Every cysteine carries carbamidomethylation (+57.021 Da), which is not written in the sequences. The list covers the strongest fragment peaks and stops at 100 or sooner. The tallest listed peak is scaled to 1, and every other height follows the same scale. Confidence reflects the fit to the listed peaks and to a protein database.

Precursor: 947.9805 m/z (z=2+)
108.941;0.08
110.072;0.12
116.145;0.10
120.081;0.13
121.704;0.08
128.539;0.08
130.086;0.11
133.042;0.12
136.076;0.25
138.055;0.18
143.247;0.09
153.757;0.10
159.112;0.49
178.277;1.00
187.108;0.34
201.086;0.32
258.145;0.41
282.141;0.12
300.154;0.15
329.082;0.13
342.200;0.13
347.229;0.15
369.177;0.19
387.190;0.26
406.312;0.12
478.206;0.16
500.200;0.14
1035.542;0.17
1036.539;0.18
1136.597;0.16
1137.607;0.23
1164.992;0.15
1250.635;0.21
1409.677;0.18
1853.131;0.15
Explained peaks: 347.229 [y3 +TVK], 1035.542 [y9], 1136.597 [y10 +T], 187.108 [b2 +SV], 258.145 [b3 +A], 387.190 [b4 +E], 130.086 [y1-NH3], 369.177 [b4-H2O], 159.112 [a2], 300.154 [internal-VAE], 120.081 [imm(F)], 133.042 [imm(C(cam))], 1036.539 [y9 M+1]
Suggested sequence: SVAEVCITFDQANLTVK
Estimated confidence: 90%
Chemical formula: C82H135N21O28S
Calculated monoisotopic mass: 1893.9506 Da
Mass error: -2.2 ppm
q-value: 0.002
Protein: Galectin-1 (LGALS1, P09382)
Residues: 84-100
Organism: Homo sapiens
Cleavage: one end was not made by the enzyme
Order not fixed by the main ion series: S1-V2, V5-I7, F9-L14, T15-K17

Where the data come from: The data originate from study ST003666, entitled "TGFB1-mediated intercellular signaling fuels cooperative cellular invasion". Source organism: Homo sapiens. Conditioned media from leader and follower cultures; label-free LC-MS/MS proteomics on Orbitrap Fusion Lumos, searched against human UniProtKB/Swiss-Prot. The proteins were cleaved with trypsin. Acquired on Thermo Orbitrap Fusion Lumos Tribrid with HCD.